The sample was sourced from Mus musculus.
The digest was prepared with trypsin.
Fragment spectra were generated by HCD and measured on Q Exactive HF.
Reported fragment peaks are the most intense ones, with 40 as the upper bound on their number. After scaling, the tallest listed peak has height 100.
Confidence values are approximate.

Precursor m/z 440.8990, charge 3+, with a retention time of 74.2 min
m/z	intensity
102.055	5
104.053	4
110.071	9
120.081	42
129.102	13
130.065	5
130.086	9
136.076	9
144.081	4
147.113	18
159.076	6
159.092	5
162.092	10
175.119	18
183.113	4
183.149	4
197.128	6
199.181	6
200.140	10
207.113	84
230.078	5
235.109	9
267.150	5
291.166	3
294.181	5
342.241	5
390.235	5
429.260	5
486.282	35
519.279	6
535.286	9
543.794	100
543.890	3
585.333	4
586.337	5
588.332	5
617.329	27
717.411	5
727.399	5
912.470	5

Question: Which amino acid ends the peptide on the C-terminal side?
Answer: R (arginine).

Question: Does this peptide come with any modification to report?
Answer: No, nothing to report.

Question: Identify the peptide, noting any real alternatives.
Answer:
1. SFDNIRNWIR, 99%

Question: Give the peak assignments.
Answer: 543.794 y8++, 207.113 a2, 120.081 imm F, 486.282 y7++, 617.329 y9++, 175.119 y1, 235.109 b2, 535.286 y8-NH3++, 727.399 y5-NH3, 159.092 imm W, 429.260 y6++, 230.078 int DN, 588.332 y4

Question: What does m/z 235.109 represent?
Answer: The ion b2 gives the peak at m/z 235.109; it corresponds to the first 2 residues (SF), charge 1+.

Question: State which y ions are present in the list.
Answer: y1, y4, y6, y7, y8 and y9.